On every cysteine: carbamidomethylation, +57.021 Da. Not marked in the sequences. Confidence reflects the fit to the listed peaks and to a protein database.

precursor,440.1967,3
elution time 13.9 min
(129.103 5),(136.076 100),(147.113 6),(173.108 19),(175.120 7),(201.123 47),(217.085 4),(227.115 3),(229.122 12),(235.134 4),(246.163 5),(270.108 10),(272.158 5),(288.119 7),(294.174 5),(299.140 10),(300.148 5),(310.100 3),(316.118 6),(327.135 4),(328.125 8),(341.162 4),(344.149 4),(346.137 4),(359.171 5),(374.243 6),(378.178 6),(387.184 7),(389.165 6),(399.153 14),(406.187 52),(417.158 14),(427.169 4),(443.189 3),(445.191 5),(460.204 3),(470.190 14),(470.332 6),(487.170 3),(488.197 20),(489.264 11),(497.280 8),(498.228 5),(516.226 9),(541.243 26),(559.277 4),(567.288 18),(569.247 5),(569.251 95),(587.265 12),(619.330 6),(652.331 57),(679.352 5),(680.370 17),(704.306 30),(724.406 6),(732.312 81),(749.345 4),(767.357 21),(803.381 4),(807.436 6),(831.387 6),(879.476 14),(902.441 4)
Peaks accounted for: 175.120 is y1 +R, 406.187 is y3 +CA, 569.251 is y4 +Y, 732.312 is y5 +Y, 831.387 is y6 +V, 316.118 is b3 +AED, 417.158 is b4 +T, 488.197 is b5 +A, 587.265 is b6 +V, 389.165 is y3-NH3, 399.153 is b4-H2O, 470.190 is b5-H2O, 288.119 is a3, 460.204 is a5, 299.140 is int(YY-CO), 327.135 is int(YY), 387.184 is int(DTAV), 136.076 is imm. Y
Candidate: AEDTAVYYCAR (0.99)
PTMs: only the fixed ones; Calculated monoisotopic mass: 1317.5660 Da; Intensity explained: 51%; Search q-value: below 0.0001; Precursor neutral mass: 1317.568 Da; Stretches of unproven order: A1-D3, C9-A10

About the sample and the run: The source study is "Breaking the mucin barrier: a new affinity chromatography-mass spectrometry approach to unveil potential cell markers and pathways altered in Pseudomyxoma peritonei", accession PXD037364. The study covers Homo sapiens and Trypanosoma cruzi cruzi. Digested with trypsin. The mass spectrometer was TripleTOF 6600.